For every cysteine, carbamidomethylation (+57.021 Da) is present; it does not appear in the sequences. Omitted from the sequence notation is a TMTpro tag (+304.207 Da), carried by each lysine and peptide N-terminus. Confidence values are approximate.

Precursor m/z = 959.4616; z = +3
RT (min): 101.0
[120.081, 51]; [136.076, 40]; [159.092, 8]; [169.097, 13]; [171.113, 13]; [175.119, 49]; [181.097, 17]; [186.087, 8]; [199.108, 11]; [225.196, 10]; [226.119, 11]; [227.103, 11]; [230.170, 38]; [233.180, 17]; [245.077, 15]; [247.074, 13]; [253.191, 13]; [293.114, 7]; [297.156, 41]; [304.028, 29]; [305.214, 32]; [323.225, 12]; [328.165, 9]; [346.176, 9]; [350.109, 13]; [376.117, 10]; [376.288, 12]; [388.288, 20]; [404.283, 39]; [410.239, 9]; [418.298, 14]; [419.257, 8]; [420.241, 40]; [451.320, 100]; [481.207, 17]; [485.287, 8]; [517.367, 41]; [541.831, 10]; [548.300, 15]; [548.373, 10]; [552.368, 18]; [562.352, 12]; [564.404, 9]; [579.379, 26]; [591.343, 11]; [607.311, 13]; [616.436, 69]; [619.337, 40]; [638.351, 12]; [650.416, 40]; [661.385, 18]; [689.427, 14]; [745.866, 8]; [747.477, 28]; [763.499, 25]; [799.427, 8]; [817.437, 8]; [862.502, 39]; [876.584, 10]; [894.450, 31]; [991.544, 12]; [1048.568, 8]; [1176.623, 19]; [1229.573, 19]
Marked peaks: y1 +R at 175.119 | y8 at 894.450 | y10++ +YR at 607.311 | b1 +D at 420.241 | b3 +AG at 548.300 | b4 +A at 619.337 | b6 +PT at 817.437 | b6-H2O at 799.427 | a4 at 591.343 | internal-GAP at 226.119 | internal-AGAP at 297.156 | internal-PTF-H2O at 328.165 | internal-PTF at 346.176 | immonium F at 120.081 | immonium Y at 136.076 | tag ion at 305.214
Candidate: DAGAPTFMYEFEYRPSFVSAMR - probable, 90%
PTMs: only the fixed ones; Chemical formula: C125[13C]7H191N29[15N]2O37S2; Error: -0.2 ppm; Explained intensity: 30%; Precursor neutral mass: 2875.363 Da; Order taken from the database: A2-G3, P5-T6, F7-E12, Y13-R14, P15-M21

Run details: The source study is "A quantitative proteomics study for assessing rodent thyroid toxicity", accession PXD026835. Taxon: Rattus norvegicus. Sample conditions: strain: Wistar (RjHan:WI), male; material: liver; fraction: 2. Digestion: trypsin. MS2 spectra: HCD, acquired on Q Exactive HF.